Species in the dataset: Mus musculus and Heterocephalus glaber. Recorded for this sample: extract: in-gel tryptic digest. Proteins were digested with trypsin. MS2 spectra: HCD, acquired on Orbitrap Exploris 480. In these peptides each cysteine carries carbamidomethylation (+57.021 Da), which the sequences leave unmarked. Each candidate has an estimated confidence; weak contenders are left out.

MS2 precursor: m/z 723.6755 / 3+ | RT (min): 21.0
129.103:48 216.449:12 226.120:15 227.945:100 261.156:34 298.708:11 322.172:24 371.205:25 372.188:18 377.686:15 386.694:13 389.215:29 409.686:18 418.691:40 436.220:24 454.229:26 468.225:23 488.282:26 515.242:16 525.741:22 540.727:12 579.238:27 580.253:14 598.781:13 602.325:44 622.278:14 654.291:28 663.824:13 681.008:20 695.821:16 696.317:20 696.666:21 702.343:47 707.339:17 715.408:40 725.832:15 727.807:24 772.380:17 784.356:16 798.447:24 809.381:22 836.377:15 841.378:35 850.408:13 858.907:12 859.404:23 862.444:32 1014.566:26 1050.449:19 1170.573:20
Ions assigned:
| m/z | ion |
|---|---|
| 261.156 | y_2 +NK |
| 389.215 | y_3 +Q |
| 488.282 | y_4 +V |
| 602.325 | y_5 +N |
| 715.408 | y_6 +L |
| 862.444 | y_7 +M[+15.9949] |
| 579.238 | b_5 |
| 707.339 | b_6 +K |
| 836.377 | b_7 +E |
| 418.691 | b_7^2 |
| 468.225 | b_8^2 +V |
| 525.741 | b_9^2 +D |
| 654.291 | b_11^2 +EQ |
| 727.807 | b_12^2 +M[+15.9949] |
| 784.356 | b_13^2 +L |
| 841.378 | b_14^2 +N |
| 129.103 | y_1-18 |
| 371.205 | y_3-18 |
| 372.188 | y_3-17 |
| 798.447 | y_7-64 |
| 1170.573 | y_10-64 |
| 515.242 | b_5-64 |
| 772.380 | b_7-64 |
| 409.686 | b_7-18^2 |
| 702.343 | precursor-64^3 |
Potential peptides:
  GRM[+15.9949]SMKEVDEQM[+15.9949]LNVQNK: weak
  GRMSM[+15.9949]KEVDEQM[+15.9949]LNVQNK: very weak
The doubt is over which residue is modified.